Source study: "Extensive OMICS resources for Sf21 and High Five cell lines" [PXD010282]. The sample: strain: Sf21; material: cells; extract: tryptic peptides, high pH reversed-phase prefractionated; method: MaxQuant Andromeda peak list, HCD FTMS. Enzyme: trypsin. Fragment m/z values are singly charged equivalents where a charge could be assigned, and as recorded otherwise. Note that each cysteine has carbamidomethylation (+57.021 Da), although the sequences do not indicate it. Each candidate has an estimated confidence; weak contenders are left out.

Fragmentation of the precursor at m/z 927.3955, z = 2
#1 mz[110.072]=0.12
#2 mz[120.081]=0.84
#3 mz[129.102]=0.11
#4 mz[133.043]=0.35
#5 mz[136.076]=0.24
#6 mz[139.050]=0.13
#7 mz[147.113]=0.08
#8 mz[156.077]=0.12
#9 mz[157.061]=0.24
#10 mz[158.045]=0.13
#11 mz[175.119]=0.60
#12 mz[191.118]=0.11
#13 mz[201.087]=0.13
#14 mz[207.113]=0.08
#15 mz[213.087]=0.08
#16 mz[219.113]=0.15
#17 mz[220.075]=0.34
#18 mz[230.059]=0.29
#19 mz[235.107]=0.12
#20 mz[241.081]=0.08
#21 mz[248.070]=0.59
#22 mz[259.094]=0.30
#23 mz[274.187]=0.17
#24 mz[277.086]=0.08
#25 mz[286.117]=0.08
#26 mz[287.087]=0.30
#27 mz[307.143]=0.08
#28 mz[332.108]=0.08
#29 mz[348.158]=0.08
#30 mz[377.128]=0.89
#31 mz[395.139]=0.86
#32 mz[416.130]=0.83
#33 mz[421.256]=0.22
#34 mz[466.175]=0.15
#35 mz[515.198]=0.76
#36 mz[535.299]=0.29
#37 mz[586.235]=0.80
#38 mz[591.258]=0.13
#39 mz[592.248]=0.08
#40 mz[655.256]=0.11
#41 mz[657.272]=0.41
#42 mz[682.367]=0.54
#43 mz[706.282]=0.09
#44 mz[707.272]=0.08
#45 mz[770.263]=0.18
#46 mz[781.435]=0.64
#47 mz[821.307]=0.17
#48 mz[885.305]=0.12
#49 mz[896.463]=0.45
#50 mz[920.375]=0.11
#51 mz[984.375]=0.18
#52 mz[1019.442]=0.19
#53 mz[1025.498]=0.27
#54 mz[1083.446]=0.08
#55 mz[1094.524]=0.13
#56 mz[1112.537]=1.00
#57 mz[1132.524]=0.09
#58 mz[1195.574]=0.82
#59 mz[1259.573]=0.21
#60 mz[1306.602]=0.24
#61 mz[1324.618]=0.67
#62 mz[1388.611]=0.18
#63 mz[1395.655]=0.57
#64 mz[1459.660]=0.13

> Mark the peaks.
ion	m/z
imm. F	120.081
a1	133.043
y1	175.119
int(FA-CO)	191.118
int(AE)	201.087
int(SF-CO)	207.113
int(FA)	219.113
a2	220.075
b2-H2O	230.059
int(SF)	235.107
b2	248.070
y2	274.187
int(EM(ox))	277.086
int(SED)	332.108
int(FAE)	348.158
b3-H2O	377.128
b3	395.139
y3	421.256
b4	466.175
y4	535.299
y5	682.367
y6	781.435
y7	896.463
y8	1025.498
y9-H2O	1094.524
y9	1112.537
y10-CH4SO	1195.574
y10	1259.573
y11-CH4SO	1324.618
y11	1388.611
y12-CH4SO	1395.655
y12	1459.660

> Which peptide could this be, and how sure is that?
CSFAEM(ox)SEDVFNFVR, probability 99%

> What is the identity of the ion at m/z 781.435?
Ion: y6. m/z: 781.435. Corresponds to the last 6 residues (VFNFVR), charge 1+.

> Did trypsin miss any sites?
No missed sites.